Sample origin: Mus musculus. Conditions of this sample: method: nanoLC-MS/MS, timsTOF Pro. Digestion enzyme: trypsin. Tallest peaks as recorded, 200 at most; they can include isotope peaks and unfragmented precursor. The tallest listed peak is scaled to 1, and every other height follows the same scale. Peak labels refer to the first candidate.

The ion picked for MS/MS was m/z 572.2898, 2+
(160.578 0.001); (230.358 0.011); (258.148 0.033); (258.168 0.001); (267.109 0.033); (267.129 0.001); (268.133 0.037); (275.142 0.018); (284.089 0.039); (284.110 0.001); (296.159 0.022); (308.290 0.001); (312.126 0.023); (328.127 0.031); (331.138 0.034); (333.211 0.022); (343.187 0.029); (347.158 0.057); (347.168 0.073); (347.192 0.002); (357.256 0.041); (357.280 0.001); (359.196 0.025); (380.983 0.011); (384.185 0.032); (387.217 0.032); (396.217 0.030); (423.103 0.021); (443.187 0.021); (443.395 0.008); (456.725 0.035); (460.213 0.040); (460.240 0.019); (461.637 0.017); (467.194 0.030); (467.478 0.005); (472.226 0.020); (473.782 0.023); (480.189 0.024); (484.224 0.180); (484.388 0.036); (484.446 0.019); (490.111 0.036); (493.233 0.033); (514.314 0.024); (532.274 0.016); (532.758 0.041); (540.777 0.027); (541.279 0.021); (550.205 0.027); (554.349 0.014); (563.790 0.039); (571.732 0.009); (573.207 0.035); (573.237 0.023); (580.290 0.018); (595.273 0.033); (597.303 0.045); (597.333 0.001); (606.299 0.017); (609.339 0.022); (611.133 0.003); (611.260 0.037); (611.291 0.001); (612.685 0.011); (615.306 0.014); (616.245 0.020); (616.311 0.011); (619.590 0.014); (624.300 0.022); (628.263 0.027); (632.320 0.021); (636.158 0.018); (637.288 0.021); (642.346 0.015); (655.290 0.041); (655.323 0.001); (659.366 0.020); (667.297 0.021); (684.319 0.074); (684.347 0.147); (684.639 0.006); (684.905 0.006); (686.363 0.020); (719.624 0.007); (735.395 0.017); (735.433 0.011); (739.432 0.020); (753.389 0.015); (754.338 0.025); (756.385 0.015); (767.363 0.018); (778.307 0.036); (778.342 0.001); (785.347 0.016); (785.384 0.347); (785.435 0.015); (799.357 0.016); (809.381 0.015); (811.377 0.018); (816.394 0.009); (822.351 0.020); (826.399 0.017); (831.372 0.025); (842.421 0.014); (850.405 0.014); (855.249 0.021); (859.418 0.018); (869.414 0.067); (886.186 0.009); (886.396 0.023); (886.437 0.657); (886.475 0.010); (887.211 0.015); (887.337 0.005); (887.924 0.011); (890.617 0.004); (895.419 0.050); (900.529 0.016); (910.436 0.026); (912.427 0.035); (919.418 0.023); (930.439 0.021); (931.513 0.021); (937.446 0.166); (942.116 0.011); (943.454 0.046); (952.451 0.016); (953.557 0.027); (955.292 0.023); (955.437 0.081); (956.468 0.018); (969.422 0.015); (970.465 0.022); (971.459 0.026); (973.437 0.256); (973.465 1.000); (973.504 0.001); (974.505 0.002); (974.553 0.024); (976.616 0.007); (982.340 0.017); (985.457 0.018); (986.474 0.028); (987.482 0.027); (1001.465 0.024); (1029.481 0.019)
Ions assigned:
- y3 +GDR, 347.168
- y4 +H, 484.224
- y5 +I, 597.303
- y6 +S, 684.347
- y7 +T, 785.384
- y8 +T, 886.437
- y9 +S, 973.465
- b2 +[+57.0215]-IS, 258.148
- b3 +T, 359.196
- b4 +T, 460.240
- y4-NH3, 467.194
- y5-NH3, 580.290
- y8-NH3, 869.414
- b6-H2O, 642.346
Rank 1: [+57.0215]-ISTTSIHGDR
Assignment confidence: medium
Alternatives: none in contention